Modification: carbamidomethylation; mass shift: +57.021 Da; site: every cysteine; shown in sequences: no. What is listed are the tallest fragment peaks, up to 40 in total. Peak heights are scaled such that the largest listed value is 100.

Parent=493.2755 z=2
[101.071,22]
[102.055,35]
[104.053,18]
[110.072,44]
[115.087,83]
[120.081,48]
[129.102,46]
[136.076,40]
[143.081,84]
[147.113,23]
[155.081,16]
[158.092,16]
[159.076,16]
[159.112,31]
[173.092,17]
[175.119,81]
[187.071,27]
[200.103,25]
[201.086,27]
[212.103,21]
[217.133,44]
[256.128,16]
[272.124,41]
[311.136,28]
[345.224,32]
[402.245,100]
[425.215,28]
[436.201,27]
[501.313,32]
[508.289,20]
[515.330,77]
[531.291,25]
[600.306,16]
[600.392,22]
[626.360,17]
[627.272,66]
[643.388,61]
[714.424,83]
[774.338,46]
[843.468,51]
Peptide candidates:
* AAEAQLGGLR 99%
Modifications: none; Molecular formula: C41H72N14O14; Calculated mass: 984.5352 Da; Mass error: +1.2 ppm; Intensity explained: 55%; Bonds covered: 7 of 9; Protein's organism: Homo sapiens; Precursor neutral mass: 984.536 Da
Fragment annotation:
Imm-Q: 101.071
Imm-E: 102.055
a2: 115.087
b2: 143.081
y1-NH3: 158.092
internal AE-CO: 173.092
y1: 175.119
internal AQ: 200.103
internal AE: 201.086
b3: 272.124
y3: 345.224
y4: 402.245
y5: 515.330
y6-NH3: 626.360
y6: 643.388
y7: 714.424
y8: 843.468

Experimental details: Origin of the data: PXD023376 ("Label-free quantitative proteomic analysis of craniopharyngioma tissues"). The sample material stems from Homo sapiens. Sample details: material: tumor tissue; clinical group: adamantinomatous craniopharyngioma. Cleaved with trypsin. The instrument was Q Exactive Plus, and the fragmentation method was HCD.